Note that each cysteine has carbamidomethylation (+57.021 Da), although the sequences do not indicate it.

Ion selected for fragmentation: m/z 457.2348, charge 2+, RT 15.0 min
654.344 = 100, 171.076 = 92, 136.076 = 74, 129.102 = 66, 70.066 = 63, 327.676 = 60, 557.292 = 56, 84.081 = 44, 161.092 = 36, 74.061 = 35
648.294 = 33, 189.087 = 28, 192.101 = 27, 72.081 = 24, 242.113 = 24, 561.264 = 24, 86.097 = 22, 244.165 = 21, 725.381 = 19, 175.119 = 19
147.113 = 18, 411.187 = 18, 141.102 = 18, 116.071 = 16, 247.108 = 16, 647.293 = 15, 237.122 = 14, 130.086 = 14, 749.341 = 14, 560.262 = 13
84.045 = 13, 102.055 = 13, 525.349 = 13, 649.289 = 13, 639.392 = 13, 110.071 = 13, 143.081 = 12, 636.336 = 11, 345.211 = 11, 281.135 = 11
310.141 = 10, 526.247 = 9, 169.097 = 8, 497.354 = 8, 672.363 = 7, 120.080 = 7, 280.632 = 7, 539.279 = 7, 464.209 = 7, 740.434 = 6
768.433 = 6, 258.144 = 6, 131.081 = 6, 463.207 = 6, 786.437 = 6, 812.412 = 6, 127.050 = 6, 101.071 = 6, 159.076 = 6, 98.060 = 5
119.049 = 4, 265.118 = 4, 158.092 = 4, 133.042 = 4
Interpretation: TSAPPDTPK, probability 0.99
Mods: none
Formula: C39H64N10O15
Theoretical neutral mass: 912.4553 Da
Mass error: -0.2 ppm
Cleavages seen: 7 of 8
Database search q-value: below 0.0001
Neutral mass: 912.455 Da
Residues whose order the peaks leave open: P5-D6
Interpreted peaks:
654.344 = 100 [y6], 171.076 = 92 [b2-H2O], 136.076 = 74 [n/a], 129.102 = 66 [y1-H2O], 70.066 = 63 [P immonium], 327.676 = 60 [y6²⁺], 557.292 = 56 [y5], 84.081 = 44 [K-NH3 immonium], 161.092 = 36 [a2], 74.061 = 35 [a1]
648.294 = 33 [n/a], 189.087 = 28 [b2], 192.101 = 27 [n/a], 72.081 = 24 [n/a], 242.113 = 24 [b3-H2O], 561.264 = 24 [n/a], 86.097 = 22 [n/a], 244.165 = 21 [y2], 725.381 = 19 [y7], 175.119 = 19 [n/a]
147.113 = 18 [y1], 411.187 = 18 [internal PPDT], 141.102 = 18 [internal AP-CO], 116.071 = 16 [n/a], 247.108 = 16 [n/a], 647.293 = 15 [n/a], 237.122 = 14 [n/a], 130.086 = 14 [y1-NH3], 749.341 = 14 [b8-H2O], 560.262 = 13 [n/a]
84.045 = 13 [n/a], 102.055 = 13 [n/a], 525.349 = 13 [n/a], 649.289 = 13 [n/a], 639.392 = 13 [n/a], 110.071 = 13 [n/a], 143.081 = 12 [n/a], 636.336 = 11 [y6-H2O], 345.211 = 11 [y3], 281.135 = 11 [n/a]
310.141 = 10 [internal PPD], 526.247 = 9 [n/a], 169.097 = 8 [internal AP], 497.354 = 8 [n/a], 672.363 = 7 [n/a], 120.080 = 7 [n/a], 280.632 = 7 [n/a], 539.279 = 7 [y5-H2O], 464.209 = 7 [n/a], 740.434 = 6 [n/a]
768.433 = 6 [n/a], 258.144 = 6 [n/a], 131.081 = 6 [internal SA-CO], 463.207 = 6 [n/a], 786.437 = 6 [n/a], 812.412 = 6 [y8], 127.050 = 6 [n/a], 101.071 = 6 [n/a], 159.076 = 6 [internal SA], 98.060 = 5 [n/a]
119.049 = 4 [n/a], 265.118 = 4 [n/a], 158.092 = 4 [n/a], 133.042 = 4 [n/a]

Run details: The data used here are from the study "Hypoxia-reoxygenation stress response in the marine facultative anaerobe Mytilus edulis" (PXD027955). Material from Mytilus edulis was analysed. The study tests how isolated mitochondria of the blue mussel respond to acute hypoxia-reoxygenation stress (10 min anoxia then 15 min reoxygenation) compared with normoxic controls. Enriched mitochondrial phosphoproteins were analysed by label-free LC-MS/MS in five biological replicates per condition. Conditions of this sample: material: digestive gland mitochondria; extract: phosphoprotein enrichment; treatment: hypoxia-reoxygenation (10 min anoxia, 15 min reoxygenation). Peptides were produced with trypsin as the protease. Analysis was carried out on Q Exactive.